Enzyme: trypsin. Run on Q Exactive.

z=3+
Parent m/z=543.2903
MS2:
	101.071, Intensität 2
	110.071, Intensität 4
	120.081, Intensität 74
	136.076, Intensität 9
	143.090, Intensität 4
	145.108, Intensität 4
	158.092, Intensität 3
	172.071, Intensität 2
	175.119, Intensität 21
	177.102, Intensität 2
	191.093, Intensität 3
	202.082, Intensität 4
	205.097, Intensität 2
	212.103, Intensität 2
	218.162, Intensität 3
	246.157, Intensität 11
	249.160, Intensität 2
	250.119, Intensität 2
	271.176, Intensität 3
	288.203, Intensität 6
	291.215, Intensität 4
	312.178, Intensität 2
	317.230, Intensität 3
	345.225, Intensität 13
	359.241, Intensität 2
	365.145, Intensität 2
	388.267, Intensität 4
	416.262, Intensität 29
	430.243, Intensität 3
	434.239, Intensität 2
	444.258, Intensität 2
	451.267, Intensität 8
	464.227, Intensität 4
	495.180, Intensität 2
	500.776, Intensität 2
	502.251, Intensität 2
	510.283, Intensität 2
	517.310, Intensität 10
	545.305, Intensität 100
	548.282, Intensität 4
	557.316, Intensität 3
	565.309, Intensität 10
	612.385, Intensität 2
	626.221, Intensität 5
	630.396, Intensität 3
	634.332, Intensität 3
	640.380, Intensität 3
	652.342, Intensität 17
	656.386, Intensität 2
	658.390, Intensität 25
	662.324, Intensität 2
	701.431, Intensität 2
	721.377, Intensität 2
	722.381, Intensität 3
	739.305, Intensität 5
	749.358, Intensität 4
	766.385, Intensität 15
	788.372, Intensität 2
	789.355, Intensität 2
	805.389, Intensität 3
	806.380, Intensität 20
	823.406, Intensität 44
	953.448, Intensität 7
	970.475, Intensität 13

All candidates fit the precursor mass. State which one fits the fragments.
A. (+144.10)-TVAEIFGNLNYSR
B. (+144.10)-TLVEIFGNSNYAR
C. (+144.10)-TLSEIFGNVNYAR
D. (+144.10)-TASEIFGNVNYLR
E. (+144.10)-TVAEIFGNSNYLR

E. Matched fragment ions of the b and y series: 10 for A, 3 for B, 3 for C, 5 for D and 13 for E.

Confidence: 99%
Peaks accounted for: 545.305 (b4) | 120.081 (Imm-F) | 823.406 (y7) | 416.262 (b3) | 658.390 (b5) | 175.119 (y1) | 806.380 (y7-NH3) | 652.342 (y5) | 766.385 (y6) | 970.475 (y8) | 345.225 (b2) | 246.157 (b1) | 565.309 (y4) | 517.310 (a4) | 136.076 (Imm-Y) | 451.267 (y3) | 953.448 (y8-NH3) | 288.203 (y2) | 749.358 (y6-NH3) | 202.082 (int(NS)) | 145.108 (whole tag) | 548.282 (y4-NH3) | 388.267 (a3) | 805.389 (y7-H2O) | 630.396 (a5) | 640.380 (b5-H2O) | 271.176 (y2-NH3) | 218.162 (a1) | 317.230 (a2) | 634.332 (y5-H2O) | 158.092 (y1-NH3) | 205.097 (int(FG)) | 434.239 (y3-NH3) | 365.145 (int(SNY)) | 177.102 (int(FG-CO)) | 172.071 (int(GN))